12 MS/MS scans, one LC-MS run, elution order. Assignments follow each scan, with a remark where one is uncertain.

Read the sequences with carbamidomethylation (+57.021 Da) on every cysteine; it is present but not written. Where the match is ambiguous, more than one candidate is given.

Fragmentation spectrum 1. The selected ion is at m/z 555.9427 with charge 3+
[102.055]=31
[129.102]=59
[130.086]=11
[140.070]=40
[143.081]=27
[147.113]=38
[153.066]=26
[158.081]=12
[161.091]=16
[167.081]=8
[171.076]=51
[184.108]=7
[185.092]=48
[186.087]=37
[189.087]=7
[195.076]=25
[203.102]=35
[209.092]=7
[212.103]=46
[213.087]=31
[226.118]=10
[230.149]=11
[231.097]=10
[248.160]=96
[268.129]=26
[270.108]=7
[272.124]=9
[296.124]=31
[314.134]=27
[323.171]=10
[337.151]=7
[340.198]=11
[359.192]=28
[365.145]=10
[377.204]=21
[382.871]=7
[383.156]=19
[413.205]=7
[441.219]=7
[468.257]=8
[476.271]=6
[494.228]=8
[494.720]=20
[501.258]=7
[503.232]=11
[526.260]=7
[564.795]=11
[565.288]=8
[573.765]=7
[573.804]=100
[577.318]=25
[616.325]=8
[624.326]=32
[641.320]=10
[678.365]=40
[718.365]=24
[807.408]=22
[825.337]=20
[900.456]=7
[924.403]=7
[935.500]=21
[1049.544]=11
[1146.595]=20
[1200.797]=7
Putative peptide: ETTSTPNKETTVETK [near certain, 99%]
Modified residues: none
Monoisotopic mass: 1664.8105 Da
Explained intensity: 63%
Fragment ions:
mz,ion
573.804,y10 2+
248.160,y2
129.102,y1-H2O
171.076,int. TS-H2O
212.103,int. PN
678.365,y6
147.113,y1
203.102,a2
624.326,y11 2+
102.055,a1
213.087,b2-H2O
359.192,y3-H2O
314.134,b3-H2O
577.318,y5
718.365,y13 2+
807.408,y7
377.204,y3
935.500,y8
1146.595,y10
161.091,int. TS-CO
230.149,y2-H2O
340.198,int. PNK
564.795,y10-H2O 2+
1049.544,y9
130.086,y1-NH3
231.097,b2
468.257,y8 2+
565.288,y10-NH3 2+
189.087,int. TS
184.108,int. PN-CO
476.271,y4

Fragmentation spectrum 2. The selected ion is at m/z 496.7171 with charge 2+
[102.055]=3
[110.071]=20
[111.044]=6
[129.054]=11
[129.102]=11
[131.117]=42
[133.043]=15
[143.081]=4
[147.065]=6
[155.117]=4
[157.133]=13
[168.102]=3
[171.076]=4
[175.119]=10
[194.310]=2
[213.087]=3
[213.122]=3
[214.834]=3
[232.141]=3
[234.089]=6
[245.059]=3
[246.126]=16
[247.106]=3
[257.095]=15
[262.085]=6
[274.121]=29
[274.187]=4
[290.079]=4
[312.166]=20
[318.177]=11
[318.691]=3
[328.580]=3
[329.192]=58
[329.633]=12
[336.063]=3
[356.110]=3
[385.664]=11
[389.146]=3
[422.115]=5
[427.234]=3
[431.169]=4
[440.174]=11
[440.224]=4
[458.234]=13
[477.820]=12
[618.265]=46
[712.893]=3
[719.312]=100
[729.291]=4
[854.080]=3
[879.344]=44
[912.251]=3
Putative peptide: ICTCEPGR [near certain, 99%]
Modified residues: only the fixed ones
Monoisotopic mass: 991.4215 Da
Explained intensity: 63%
From protein: TNF receptor superfamily member 1B (TNFRSF1B, F6PQ32)
Fragment ions:
mz,ion
719.312,y6
329.192,y3
618.265,y5
879.344,y7
274.121,b2
312.166,y3-NH3
246.126,a2
133.043,C(cam) immonium
458.234,y4
440.174,y7 2+
175.119,y1
262.085,int. CT
234.089,int. CT-CO
422.115,int. CTC
431.169,y7-H2O 2+
290.079,int. CE
440.224,y4-H2O
102.055,E immonium
232.141,y2

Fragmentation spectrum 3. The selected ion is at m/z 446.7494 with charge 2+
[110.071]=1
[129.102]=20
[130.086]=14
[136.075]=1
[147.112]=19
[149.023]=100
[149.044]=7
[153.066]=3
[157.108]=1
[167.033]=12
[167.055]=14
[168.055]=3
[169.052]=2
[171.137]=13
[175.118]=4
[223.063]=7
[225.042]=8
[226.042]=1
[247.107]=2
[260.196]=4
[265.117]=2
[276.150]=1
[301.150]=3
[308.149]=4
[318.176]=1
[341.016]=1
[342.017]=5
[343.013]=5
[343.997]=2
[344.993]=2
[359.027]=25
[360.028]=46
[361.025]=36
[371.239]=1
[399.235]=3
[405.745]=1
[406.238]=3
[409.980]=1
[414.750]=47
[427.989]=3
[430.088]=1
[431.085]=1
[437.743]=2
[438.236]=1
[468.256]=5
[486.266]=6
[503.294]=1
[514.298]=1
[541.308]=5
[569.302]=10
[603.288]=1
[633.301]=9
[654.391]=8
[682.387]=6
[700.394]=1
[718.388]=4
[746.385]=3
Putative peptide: REISM(+15.99)LK [very likely, 90%]
Modified residues: oxidation on M5
Monoisotopic mass: 891.4848 Da
Explained intensity: 32%
From protein: Thiol proteinase inhibitor (KNG1, A0A5F5PUE2)
Fragment ions:
mz,ion
414.750,precursor-CH4SO 2+
129.102,y1-H2O
147.112,y1
130.086,y1-NH3
569.302,b5-CH4SO
633.301,b5
682.387,b6-CH4SO
486.266,b4
468.256,b4-H2O
718.388,a6
260.196,y2
308.149,b5-H2O 2+
746.385,b6
399.235,b3
437.743,precursor-H2O 2+
438.236,precursor-NH3 2+
371.239,a3

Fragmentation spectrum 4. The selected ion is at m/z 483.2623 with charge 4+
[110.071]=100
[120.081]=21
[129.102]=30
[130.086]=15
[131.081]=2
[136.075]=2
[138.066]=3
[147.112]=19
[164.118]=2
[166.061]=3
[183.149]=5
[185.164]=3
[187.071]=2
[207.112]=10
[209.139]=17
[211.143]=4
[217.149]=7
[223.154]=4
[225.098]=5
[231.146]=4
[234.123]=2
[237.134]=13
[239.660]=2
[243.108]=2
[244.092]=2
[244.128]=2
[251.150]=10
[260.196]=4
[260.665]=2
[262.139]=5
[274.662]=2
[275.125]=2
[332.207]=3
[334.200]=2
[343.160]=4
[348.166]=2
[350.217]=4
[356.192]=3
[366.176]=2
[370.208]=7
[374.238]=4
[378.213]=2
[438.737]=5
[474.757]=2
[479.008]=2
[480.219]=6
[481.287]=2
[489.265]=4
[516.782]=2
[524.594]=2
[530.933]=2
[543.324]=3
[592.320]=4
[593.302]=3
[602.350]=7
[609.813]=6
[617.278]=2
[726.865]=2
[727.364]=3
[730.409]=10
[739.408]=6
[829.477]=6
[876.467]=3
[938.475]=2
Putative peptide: KVLHSFGEGVHHLDNLK [near certain, 99%]
Modified residues: none
Monoisotopic mass: 1929.0221 Da
Explained intensity: 77%
Fragment ions:
mz,ion
110.071,H immonium
129.102,y1-H2O
120.081,F immonium
147.112,y1
209.139,int. VH-CO
130.086,y1-NH3
237.134,int. VH
251.150,int. LH
602.350,y5
370.208,y6 2+
739.408,y6
480.219,int. HLDN
609.813,y11 2+
438.737,y7 2+
225.098,int. HS
489.265,y4
231.146,b4-NH3 2+
223.154,int. LH-CO
374.238,y3
343.160,int. LDN
211.143,b2-NH3
260.196,y2
350.217,int. VLH
727.364,y13 2+ iso1
876.467,y7
274.662,b5-NH3 2+
239.660,b4 2+
366.176,int. HLD
516.782,y9 2+
275.125,int. HH
244.092,int. GEG
187.071,int. GE
479.008,precursor-NH3 4+
726.865,y13 2+
938.475,b9-NH3

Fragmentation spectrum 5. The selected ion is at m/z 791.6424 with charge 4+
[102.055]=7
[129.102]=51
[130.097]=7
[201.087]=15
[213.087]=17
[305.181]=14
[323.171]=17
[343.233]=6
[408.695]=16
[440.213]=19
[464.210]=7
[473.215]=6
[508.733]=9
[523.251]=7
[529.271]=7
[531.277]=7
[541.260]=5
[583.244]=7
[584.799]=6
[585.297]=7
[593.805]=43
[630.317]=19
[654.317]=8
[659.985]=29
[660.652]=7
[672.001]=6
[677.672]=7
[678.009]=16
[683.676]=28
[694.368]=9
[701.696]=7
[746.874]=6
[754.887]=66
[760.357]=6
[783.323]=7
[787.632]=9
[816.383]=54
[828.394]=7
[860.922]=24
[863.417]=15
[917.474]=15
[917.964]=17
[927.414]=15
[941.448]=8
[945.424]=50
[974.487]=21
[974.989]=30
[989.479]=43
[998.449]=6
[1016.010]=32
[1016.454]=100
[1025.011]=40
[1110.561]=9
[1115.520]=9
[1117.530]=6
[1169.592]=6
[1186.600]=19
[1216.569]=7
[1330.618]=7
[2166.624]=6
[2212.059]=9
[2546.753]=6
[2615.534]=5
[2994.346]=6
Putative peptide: KLTSGPSSGNKEPPQPDLNTVAEGETSHASK [very likely, 90%]
Modified residues: none
Monoisotopic mass: 3162.5429 Da
Explained intensity: 81%
From protein: Trans-golgi network protein 2 (TGOLN2, A0A3Q2KP35)
Fragment ions:
mz,ion
1016.454,y10
754.887,b15 2+
816.383,y8
129.102,y1-H2O
945.424,y9
989.479,y19 2+
593.805,b12 2+
1025.011,b20 2+
1016.010,b20-H2O 2+
974.989,b19 2+ iso1
659.985,y19 3+
683.676,b20 3+
860.922,b17 2+
974.487,b19 2+
440.213,int. PDLN
1186.600,b12
630.317,y6
213.087,int. PD
323.171,int. PPQ
408.695,y8 2+
927.414,y9-H2O
201.087,int. AE
917.474,b18 2+
305.181,y3
508.733,y10 2+
1115.520,y11
1330.618,y13
529.271,y5
1216.569,y12
828.394,y16 2+
585.297,b12-NH3 2+
464.210,y9-H2O 2+
102.055,E immonium
343.233,b3
584.799,b12-H2O 2+
998.449,y10-H2O
473.215,y9 2+
541.260,int. PDLNT

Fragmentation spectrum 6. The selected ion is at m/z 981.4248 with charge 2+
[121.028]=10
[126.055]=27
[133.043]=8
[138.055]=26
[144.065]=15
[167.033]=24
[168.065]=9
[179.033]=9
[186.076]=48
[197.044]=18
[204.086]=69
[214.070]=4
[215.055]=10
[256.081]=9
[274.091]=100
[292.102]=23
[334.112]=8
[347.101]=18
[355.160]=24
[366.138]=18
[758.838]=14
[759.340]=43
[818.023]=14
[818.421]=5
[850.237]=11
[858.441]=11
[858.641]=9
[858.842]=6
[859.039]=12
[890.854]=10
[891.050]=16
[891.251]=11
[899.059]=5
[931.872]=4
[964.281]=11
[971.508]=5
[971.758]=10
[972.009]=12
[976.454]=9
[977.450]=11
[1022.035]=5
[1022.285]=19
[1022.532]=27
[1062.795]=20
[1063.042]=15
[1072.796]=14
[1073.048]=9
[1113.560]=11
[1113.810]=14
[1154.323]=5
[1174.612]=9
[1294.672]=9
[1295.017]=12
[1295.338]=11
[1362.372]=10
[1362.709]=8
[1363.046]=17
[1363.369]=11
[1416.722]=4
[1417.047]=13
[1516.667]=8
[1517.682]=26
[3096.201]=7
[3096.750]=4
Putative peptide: GECVPGEQEPEPM(+15.99)PFSR [toss-up, 60%]
Fragment ions:
mz,ion
347.101,b3
758.838,y13 2+
977.450,y8 iso1
976.454,y8
1516.667,y13
133.043,C(cam) immonium

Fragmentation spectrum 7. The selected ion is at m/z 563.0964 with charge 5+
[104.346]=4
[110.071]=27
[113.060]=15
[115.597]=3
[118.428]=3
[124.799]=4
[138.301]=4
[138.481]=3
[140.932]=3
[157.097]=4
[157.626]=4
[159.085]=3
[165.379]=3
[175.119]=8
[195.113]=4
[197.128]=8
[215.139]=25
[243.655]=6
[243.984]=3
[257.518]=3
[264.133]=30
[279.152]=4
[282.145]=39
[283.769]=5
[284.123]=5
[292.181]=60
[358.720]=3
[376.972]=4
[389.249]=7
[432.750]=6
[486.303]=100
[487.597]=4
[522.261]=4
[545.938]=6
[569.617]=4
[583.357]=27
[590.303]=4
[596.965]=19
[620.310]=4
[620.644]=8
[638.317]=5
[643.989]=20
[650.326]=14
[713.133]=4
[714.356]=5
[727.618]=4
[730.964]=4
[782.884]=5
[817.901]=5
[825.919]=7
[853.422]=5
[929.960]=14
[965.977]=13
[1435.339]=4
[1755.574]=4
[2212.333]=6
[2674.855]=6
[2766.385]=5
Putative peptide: ELGPEQLTHHLQEVGHAAPPSPPLTR [toss-up, 60%]
Fragment ions:
mz,ion
486.303,y4
292.181,y5 2+
282.145,b3-H2O
583.357,y5
110.071,H immonium
215.139,a2
929.960,b17-H2O 2+
965.977,b18-NH3 2+
175.119,y1
825.919,b15-H2O 2+
389.249,y3
243.655,y4 2+
432.750,y8 2+
284.123,int. GPE
157.097,int. VG
195.113,int. PP

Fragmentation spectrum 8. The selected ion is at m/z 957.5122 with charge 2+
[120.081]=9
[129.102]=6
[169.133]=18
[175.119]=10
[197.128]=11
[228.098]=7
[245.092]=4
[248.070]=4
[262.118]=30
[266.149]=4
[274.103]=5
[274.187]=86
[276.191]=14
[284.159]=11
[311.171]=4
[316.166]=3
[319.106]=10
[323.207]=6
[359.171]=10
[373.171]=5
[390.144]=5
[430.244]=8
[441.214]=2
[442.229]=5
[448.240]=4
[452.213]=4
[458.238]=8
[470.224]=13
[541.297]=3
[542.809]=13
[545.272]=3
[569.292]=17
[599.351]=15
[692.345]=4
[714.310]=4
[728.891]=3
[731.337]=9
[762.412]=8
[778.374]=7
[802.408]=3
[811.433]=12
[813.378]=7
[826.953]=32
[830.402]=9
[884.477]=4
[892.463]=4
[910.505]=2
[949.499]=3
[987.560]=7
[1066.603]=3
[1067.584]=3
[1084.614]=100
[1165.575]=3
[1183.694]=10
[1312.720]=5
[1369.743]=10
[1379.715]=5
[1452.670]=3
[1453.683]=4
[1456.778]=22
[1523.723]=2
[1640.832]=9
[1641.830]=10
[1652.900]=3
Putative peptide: FNPVSGEVPPKYPLDVR [near certain, 99%]
Modified residues: none
Monoisotopic mass: 1913.0047 Da
Explained intensity: 81%
From protein: Hemopexin (HPX, F6X1I8)
Fragment ions:
mz,ion
1084.614,y9
274.187,y2
826.953,y15 2+
262.118,b2
1456.778,y13
169.133,int. PV-CO
569.292,int. PVSGEV
599.351,y5
542.809,y9 2+
470.224,int. PVSGE
284.159,int. PVS
197.128,int. PV
1369.743,y12
359.171,b3
175.119,y1
1641.830,b15 iso1
120.081,F immonium
731.337,b7
830.402,b8
1640.832,b15
458.238,b4
430.244,a4
762.412,y6
813.378,b8-NH3
987.560,y8
323.207,int. PPK
373.171,int. VSGE
1312.720,y11
274.103,int. SGE
245.092,b2-NH3
714.310,b7-NH3
311.171,int. NPV
266.149,int. PVS-H2O
802.408,a8
1067.584,y9-NH3
728.891,y13 2+
1066.603,y9-H2O
545.272,b5
1652.900,y15
441.214,b4-NH3

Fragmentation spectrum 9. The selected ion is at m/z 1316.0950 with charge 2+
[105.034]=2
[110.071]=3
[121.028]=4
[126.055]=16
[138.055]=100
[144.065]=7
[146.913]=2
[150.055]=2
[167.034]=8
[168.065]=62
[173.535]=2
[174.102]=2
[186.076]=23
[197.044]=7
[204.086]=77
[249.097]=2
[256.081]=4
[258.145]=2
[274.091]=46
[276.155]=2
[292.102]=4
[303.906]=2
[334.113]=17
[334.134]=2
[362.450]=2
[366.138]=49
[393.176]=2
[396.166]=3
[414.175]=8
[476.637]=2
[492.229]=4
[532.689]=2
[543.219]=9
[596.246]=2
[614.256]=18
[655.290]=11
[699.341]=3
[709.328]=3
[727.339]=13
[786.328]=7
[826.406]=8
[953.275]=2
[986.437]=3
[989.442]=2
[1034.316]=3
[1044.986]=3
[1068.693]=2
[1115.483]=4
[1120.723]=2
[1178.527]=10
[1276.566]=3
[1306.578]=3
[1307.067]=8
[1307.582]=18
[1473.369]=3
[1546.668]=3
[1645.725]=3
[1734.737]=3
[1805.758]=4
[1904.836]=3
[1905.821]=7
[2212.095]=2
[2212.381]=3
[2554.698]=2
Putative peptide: EFHEAIVCVGMDKSEIMYTDEK [near certain, 99%]
Modified residues: only the fixed ones
Monoisotopic mass: 2630.1703 Da
Explained intensity: 24%
From protein: Lipocalin/cytosolic fatty-acid binding domain-containing protein (LOC100050100, A0A9L0RPN5)
Fragment ions:
mz,ion
1307.582,precursor-NH3 2+
614.256,b5
727.339,b6
655.290,y5
1178.527,b20 2+
543.219,b4
826.406,b7
1307.067,precursor-H2O 2+
414.175,b3
786.328,y6
492.229,y4
1805.758,y15
1115.483,y9
1645.725,y14
1546.668,y13
699.341,a6
709.328,b6-H2O
1044.986,y18 2+
986.437,b8
1904.836,y16
110.071,H immonium
396.166,b3-H2O
596.246,b5-H2O
276.155,y2
258.145,y2-H2O

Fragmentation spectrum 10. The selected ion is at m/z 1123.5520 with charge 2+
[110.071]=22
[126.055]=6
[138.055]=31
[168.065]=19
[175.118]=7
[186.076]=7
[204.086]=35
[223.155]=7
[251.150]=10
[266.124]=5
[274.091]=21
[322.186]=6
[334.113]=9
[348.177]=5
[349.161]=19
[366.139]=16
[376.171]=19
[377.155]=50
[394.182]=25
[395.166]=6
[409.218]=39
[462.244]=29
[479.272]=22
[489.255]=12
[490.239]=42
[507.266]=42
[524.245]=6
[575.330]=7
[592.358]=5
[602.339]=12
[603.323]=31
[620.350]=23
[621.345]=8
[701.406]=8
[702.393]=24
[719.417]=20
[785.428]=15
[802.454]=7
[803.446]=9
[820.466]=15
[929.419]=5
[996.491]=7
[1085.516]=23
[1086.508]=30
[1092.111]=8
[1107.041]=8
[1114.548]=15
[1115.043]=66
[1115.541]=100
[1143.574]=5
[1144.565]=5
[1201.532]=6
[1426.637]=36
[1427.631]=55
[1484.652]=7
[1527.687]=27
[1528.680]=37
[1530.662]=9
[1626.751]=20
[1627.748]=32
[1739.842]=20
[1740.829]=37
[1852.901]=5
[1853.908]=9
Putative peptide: QGAHIIVTPEDGVYGWNFSR [very likely, 90%]
Modified residues: none
Monoisotopic mass: 2245.0916 Da
Explained intensity: 71%
From protein: Pantetheinase (VNN1, F6Z129)
Fragment ions:
mz,ion
1115.541,precursor-NH3 2+ iso1
1115.043,precursor-NH3 2+
1427.631,y12 iso1
377.155,b4-NH3
490.239,b5-NH3
507.266,b5
409.218,y3
1528.680,y13 iso1
1426.637,y12
1627.748,y14 iso1
603.323,b6-NH3
1527.687,y13
394.182,b4
702.393,b7-NH3
620.350,b6
1085.516,y9
110.071,H immonium
479.272,a5
1626.751,y14
1739.842,y15
719.417,b7
376.171,b4-H2O
820.466,b8
1114.548,precursor-H2O 2+
489.255,b5-H2O
602.339,b6-H2O
251.150,int. HI
803.446,b8-NH3
701.406,b7-H2O
175.118,y1
223.155,int. HI-CO
802.454,b8-H2O
322.186,int. AHI
1144.565,b11-NH3
266.124,int. GAH
1143.574,b11-H2O
592.358,a6
929.419,y7

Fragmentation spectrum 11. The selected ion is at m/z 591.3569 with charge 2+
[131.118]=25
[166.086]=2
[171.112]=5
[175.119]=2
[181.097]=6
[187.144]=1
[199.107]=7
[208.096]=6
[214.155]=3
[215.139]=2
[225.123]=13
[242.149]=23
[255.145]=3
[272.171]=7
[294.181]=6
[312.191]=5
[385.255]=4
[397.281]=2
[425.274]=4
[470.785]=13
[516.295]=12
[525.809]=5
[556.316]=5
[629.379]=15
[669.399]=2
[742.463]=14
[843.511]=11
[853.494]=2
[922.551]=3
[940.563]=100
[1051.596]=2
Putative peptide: IQPTLLMIPR [near certain, 99%]
Modified residues: none
Monoisotopic mass: 1180.7002 Da
Explained intensity: 88%
From protein: Serpin family G member 1 (SERPING1, F7CZW9)
Fragment ions:
mz,ion
940.563,y8
242.149,b2
629.379,y5
742.463,y6
225.123,b2-NH3
470.785,y8 2+
516.295,y4
843.511,y7
272.171,y2
199.107,int. PT
294.181,int. PTL-H2O
181.097,int. PT-H2O
171.112,int. PT-CO
525.809,y9-H2O 2+
312.191,int. PTL
556.316,int. PTLLM
425.274,int. PTLL
385.255,y3
255.145,y2-NH3
214.155,a2
922.551,y8-H2O
669.399,int. PTLLMI
175.119,y1
1051.596,y9-NH3
215.139,int. TL
187.144,int. TL-CO

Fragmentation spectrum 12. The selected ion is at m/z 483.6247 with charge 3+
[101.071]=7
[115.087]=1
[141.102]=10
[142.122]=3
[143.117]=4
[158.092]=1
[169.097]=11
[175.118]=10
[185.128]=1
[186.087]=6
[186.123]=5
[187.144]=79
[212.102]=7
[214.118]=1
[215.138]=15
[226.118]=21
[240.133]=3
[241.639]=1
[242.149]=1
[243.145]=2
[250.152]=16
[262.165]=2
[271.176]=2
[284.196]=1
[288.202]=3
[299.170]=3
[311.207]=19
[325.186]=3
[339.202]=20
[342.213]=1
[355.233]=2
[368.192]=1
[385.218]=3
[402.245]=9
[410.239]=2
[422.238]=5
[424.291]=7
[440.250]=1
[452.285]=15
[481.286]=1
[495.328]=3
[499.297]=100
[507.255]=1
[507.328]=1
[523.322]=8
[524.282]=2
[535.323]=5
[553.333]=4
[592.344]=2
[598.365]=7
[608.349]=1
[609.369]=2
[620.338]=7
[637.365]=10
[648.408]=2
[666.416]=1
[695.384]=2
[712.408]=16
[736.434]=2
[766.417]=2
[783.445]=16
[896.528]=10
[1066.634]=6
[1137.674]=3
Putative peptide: TLPAGLLANVPNLR [near certain, 99%]
Modified residues: none
Monoisotopic mass: 1447.8511 Da
Explained intensity: 84%
From protein: Leucine rich alpha-2-glycoprotein 1 (LRG1, A0A9L0T558)
Fragment ions:
mz,ion
499.297,y4
187.144,a2
226.118,int. PAG
339.202,int. LPAG
712.408,y6
783.445,y7
250.152,y4 2+
452.285,int. PAGLL
215.138,b2
169.097,int. PA
141.102,int. PA-CO
896.528,y8
175.118,y1
402.245,y3
523.322,int. PAGLLA
598.365,y5
212.102,int. PN
186.087,int. AN
1066.634,y10
422.238,b5-H2O
535.323,b6-H2O
186.123,int. NV-CO
553.333,b6
288.202,y2
325.186,int. PNL
1137.674,y11
299.170,int. LAN
385.218,y3-NH3
766.417,y7-NH3
271.176,y2-NH3
648.408,b7-H2O
355.233,int. AGLL
695.384,y6-NH3
440.250,b5
242.149,int. AGL
284.196,a3
666.416,b7
214.118,int. NV
185.128,int. LA
241.639,y4-NH3 2+
158.092,y1-NH3
481.286,y4-H2O

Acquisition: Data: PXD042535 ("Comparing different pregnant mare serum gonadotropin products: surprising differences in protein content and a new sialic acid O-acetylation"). Sampled organism(s): Equus caballus. Sample conditions: material: pregnant mare serum gonadotropin product; product: company D. The peptides come from proteins digested with trypsin. Spectra from Q Exactive.